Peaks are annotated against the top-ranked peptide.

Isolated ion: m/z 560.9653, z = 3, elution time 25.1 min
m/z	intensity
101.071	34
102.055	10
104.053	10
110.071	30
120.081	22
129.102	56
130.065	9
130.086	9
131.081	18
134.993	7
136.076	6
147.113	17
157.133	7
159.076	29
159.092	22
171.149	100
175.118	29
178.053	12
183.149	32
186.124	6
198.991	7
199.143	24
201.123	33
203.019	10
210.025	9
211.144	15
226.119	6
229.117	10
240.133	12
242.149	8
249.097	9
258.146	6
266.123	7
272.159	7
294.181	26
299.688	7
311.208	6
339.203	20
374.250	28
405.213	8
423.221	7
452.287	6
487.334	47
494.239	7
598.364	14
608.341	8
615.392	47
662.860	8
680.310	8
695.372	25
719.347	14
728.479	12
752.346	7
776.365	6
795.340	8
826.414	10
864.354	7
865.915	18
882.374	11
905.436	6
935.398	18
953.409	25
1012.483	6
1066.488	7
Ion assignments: y1 (175.118), y3 (374.250), y4 (487.334), y5 (615.392), y6 (728.479), y11^2 (662.860), b2 (229.117), b4 (494.239), b5 (680.310), b6 (795.340), b7 (882.374), b8 (953.409), b9 (1066.488), y5-17 (598.364), y5-17^2 (299.688), b7-18 (864.354), b8-18 (935.398), a2 (201.123), int(SAL) (272.159), immonium Q (101.071), immonium H (110.071), immonium W (159.092)
Match: DLQHWDSALQLAKR
Confidence in the match: 0.99
Competing matches: none close
Modifications: none | Intensity explained: 40% | Bonds covered: 11 of 13 | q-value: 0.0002 | Protein: WD repeat-containing protein 19 (Wdr19, Q3UGF1) | Residues: 755-768 | Protein's organism: Mus musculus | Measured neutral mass: 1679.874 Da | Stretches of unproven order: D1-L2, A12-K13

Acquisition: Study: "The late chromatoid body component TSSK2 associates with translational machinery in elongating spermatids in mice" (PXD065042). Species sampled: Mus musculus. Experimental condition: strain: C57BL/6; material: testis lysate; treatment: anti-TSSK2 immunoprecipitation; extract: co-immunoprecipitation on Protein G beads. Protease used: trypsin. Note that the data were acquired on Q Exactive HF with HCD fragmentation.